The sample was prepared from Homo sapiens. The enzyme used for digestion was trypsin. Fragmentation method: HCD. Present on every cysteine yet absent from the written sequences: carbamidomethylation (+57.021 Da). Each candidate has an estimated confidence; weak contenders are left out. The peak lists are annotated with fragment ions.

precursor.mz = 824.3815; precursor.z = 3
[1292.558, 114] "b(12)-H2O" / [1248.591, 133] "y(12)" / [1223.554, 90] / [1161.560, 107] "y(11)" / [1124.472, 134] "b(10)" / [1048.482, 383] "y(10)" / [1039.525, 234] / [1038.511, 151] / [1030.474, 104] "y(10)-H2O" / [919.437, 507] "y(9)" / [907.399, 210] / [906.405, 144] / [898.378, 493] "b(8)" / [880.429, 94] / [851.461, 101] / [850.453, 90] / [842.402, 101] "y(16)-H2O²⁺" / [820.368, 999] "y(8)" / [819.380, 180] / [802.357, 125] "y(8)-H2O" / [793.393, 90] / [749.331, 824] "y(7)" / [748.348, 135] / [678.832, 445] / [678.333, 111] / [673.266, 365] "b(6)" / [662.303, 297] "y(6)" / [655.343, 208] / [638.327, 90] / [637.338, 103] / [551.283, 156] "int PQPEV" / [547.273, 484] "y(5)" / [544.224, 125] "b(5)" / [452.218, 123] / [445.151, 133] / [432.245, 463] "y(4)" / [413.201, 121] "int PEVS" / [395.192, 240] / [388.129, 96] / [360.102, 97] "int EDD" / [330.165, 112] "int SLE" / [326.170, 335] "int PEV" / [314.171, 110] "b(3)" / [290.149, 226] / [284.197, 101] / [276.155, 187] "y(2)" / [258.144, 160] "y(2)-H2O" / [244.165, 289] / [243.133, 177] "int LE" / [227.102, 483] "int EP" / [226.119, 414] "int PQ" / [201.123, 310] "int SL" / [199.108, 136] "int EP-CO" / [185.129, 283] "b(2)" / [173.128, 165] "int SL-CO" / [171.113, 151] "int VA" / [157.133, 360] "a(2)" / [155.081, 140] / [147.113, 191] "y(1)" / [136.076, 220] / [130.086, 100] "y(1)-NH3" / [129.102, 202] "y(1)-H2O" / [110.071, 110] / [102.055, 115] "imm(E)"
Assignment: ALEDDEPQPEVSLEVASDN(+0.98)GVEK, 99%
Elemental formula: C103H163N25O45 | Calculated monoisotopic mass: 2470.1235 Da | Precursor error: -0.3 ppm | Observed mass: 2470.123 Da | Residues the ladder does not order: A1-L2, P7-Q8, P9-E10, G20-V21